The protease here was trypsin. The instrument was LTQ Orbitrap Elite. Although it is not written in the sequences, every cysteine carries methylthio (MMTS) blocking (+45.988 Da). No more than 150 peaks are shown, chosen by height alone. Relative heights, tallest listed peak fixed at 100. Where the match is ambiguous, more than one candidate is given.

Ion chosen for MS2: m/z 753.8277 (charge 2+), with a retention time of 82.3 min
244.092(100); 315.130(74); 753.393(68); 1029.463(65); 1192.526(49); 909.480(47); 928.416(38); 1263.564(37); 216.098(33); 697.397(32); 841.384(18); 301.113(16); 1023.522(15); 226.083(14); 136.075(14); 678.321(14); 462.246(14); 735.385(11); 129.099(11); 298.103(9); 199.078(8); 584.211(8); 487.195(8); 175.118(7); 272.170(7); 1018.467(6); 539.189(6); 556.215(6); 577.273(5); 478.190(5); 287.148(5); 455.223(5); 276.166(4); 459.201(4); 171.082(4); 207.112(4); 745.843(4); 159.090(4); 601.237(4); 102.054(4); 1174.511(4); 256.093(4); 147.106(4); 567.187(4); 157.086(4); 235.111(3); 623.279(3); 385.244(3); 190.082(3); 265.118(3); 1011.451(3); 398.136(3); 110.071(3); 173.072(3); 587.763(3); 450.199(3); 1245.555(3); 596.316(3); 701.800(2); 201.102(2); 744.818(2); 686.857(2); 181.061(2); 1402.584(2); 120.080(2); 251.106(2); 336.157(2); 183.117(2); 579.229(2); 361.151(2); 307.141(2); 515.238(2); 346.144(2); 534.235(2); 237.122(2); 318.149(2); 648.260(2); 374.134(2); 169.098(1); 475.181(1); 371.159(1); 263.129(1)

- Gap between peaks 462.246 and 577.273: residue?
  Here the gap is 115.027, a match for aspartate (D) with its residue mass of 115.027.

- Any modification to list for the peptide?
  No, nothing to report.

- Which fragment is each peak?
  175.118 is y1 +R | 276.166 is y2 +T | 462.246 is y3 +W | 577.273 is y4 +D | 678.321 is y5 +T | 841.384 is y6 +Y | 928.416 is y7 +S | 1029.463 is y8 +T | 515.238 is y8 2+ | 1192.526 is y9 +Y | 1263.564 is y10 +A | 244.092 is b2 +NE | 315.130 is b3 +A | 478.190 is b4 +Y | 1011.451 is y8-H2O | 1174.511 is y9-H2O | 587.763 is y9-H2O 2+ | 1245.555 is y10-H2O | 623.279 is y10-H2O 2+ | 226.083 is b2-H2O | 298.103 is b3-NH3 | 648.260 is b6-H2O | 216.098 is a2 | 450.199 is a4 | 744.818 is p-H2O 2+ | 237.122 is int(YT-CO) | 265.118 is int(YT) | 336.157 is int(AYT) | 102.054 is imm E | 136.075 is imm Y | 159.090 is imm W

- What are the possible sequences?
  NEAYTSYTDWTR 99%

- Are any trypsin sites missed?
  Count: 0.

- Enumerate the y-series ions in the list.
  y1, y2, y3, y4, y5, y6, y7, y8, y9 and y10.

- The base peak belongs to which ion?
  It is b2 at m/z 244.092: the first 2 residues (NE), charge 1+.